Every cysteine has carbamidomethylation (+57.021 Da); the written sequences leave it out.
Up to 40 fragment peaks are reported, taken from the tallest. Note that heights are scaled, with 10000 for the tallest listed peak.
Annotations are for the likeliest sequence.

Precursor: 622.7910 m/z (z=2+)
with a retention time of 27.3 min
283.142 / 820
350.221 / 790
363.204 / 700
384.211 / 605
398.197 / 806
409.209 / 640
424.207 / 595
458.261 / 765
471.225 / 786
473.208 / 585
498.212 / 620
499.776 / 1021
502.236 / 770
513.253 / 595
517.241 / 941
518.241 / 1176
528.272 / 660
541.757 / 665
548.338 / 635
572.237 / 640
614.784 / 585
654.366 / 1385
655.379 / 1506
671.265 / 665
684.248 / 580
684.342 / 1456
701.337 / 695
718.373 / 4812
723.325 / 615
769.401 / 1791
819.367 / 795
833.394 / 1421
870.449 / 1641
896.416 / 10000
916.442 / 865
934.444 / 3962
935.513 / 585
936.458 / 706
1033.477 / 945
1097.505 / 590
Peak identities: 718.373 y6; 934.444 y8; 769.401 y7-CH4SO; 870.449 y8-CH4SO; 833.394 y7; 916.442 y8-H2O; 283.142 a2; 723.325 b6; 1097.505 y9
Candidate sequences:
1) FYTDPVEM(ox)VK (confident, 99%)
Modified residues: oxidation on M8 | Calculated mass: 1243.5795 Da | Share of listed intensity explained: 33% | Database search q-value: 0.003

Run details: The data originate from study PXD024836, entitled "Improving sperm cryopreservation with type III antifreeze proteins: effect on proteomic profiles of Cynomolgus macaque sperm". Proteins were cut into peptides with trypsin. Recorded on timsTOF Pro.